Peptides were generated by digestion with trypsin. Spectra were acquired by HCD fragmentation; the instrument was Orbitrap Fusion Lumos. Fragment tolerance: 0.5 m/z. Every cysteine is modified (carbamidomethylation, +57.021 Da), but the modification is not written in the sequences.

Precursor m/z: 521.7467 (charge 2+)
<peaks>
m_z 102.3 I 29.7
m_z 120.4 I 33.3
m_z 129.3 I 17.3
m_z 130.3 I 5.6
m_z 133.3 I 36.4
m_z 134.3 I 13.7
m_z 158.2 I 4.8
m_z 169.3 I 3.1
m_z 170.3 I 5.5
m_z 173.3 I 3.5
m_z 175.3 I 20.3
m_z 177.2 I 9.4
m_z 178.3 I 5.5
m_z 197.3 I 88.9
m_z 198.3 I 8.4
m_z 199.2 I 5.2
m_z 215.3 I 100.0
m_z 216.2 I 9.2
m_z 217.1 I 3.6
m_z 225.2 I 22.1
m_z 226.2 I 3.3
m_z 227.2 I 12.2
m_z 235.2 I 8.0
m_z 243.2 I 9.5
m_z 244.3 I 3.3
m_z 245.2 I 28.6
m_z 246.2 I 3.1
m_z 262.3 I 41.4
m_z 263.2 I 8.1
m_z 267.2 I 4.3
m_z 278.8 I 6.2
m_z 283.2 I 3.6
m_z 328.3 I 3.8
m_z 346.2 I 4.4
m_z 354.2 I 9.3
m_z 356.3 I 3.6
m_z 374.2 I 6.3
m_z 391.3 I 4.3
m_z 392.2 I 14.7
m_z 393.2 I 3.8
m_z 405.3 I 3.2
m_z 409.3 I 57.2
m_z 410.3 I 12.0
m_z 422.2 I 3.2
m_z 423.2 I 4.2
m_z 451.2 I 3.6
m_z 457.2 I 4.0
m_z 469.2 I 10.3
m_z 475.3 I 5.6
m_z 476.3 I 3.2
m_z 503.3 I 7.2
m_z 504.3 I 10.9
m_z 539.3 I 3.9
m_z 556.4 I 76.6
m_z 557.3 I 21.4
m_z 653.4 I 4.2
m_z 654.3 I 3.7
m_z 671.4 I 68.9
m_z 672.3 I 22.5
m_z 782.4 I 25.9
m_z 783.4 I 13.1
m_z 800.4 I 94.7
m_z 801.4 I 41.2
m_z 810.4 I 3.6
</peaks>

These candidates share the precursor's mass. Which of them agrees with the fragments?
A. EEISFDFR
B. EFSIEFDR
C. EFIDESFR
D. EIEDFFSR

Candidate D: EIEDFFSR. b and y ions matched in the spectrum: 4 for A, 3 for B, 4 for C and 9 for D.

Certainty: almost certain
Fragment matches: 158.2 y1-NH3+; 175.3 y1+; 215.3 a2+; 225.2 b2-H2O+; 243.2 b2+; 245.2 y2-NH3+; 262.3 y2+; 278.8 y4++; 354.2 b3-H2O+; 391.3 y3-H2O+; 392.2 y3-NH3+; 393.2 y3-NH3+ M+1; 409.3 y3+; 410.3 y3+ M+1; 469.2 b4-H2O+; 539.3 y4-NH3+; 556.4 y4+; 557.3 y4+ M+1; 653.4 y5-H2O+; 671.4 y5+; 672.3 y5+ M+1; 782.4 y6-H2O+; 800.4 y6+; 801.4 y6+ M+1